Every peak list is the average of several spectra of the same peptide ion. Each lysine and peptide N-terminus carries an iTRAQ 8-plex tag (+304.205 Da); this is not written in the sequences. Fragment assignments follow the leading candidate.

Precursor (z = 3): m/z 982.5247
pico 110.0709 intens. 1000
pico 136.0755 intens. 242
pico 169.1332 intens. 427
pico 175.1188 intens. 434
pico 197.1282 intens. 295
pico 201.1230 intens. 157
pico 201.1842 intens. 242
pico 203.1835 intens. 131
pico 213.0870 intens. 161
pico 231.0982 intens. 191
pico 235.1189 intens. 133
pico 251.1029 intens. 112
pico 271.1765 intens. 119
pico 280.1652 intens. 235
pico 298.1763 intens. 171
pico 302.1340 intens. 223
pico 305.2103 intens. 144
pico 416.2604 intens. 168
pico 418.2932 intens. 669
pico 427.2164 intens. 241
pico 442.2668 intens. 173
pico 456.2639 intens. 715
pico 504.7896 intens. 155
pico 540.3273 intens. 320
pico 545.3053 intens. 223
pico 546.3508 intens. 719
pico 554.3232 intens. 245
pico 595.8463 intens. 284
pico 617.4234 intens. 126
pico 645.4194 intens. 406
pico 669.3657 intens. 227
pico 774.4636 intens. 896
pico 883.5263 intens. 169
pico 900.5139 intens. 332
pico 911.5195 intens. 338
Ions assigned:
175.1188	y1 +R
416.2604	y3 +QI
545.3053	y4 +E
900.5139	y7 +LIE
418.2932	b1 +I
546.3508	b2 +Q
645.4194	b3 +V
774.4636	b4 +E
911.5195	b5 +H
456.2639	b5 2+
504.7896	b6 2+ +P
554.3232	b7 2+ +V
669.3657	b9 2+ +TE
271.1765	y2-NH3
595.8463	b8-H2O 2+
617.4234	a3
883.5263	a5
169.1332	int(PV-CO)
197.1282	int(PV)
201.1230	int(VT)
213.0870	int(TE-H2O)
231.0982	int(TE)
235.1189	int(HP)
251.1029	int(YS)
280.1652	int(PVT-H2O)
298.1763	int(PVT)
302.1340	int(SVD)
427.2164	int(PVTE)
110.0709	imm(H)
136.0755	imm(Y)
305.2103	tag ion
Interpretation: IQVEHPVTEMIYSVDLIEEQIR, near certain
Molecular formula: C124[13C]7H213N32[15N]O41S
Calculated mass: 2944.5523 Da
Backbone bonds with an ion: 12 of 21
Protein: Biotin carboxylase, chloroplastic (CAC2, O04983)
Position in protein: 365-386
Taxon: Arabidopsis thaliana
Order not shown by the fragments: T8-E9, M10-D15, L16-E18, Q20-I21

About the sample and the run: The sample derives from Arabidopsis thaliana. The data were collected using HCD fragmentation.